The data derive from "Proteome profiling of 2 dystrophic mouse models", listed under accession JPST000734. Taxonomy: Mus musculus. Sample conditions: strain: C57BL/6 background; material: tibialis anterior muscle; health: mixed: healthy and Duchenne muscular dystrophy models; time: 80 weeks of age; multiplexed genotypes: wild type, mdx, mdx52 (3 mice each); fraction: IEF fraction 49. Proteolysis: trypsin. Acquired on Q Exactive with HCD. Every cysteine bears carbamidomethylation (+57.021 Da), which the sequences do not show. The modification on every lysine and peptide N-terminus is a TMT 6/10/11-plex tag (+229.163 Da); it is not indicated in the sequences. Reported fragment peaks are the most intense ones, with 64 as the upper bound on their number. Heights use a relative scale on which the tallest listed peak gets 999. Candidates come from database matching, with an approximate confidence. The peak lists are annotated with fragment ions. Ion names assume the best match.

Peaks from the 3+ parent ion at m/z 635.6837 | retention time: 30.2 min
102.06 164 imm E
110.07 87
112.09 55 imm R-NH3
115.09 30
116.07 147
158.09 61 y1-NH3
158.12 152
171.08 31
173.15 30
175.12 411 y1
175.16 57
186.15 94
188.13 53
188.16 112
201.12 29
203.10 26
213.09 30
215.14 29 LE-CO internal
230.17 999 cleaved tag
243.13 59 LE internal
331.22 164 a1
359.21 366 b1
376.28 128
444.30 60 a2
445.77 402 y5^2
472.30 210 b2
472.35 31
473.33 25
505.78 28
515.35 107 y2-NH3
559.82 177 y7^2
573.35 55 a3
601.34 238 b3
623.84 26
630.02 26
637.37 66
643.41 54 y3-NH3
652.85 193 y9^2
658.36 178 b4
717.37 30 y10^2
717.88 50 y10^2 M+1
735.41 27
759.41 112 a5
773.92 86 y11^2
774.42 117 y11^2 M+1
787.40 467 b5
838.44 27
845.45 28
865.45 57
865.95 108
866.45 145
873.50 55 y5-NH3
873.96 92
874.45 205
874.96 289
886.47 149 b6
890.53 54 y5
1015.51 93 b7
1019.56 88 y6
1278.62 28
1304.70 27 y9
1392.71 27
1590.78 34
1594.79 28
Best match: ELEGEVESE[Methyl]QKR (good, 90%)
Modifications: methylation on E9
Elemental formula: C75[13C]8H139N19[15N]2O29
Calculated mass: 1904.0257 Da
Error: +1.9 ppm
Matched intensity: 70%
Protein's organism: Mus musculus
Precursor neutral mass: 1904.029 Da
Order taken from the database: S8-K11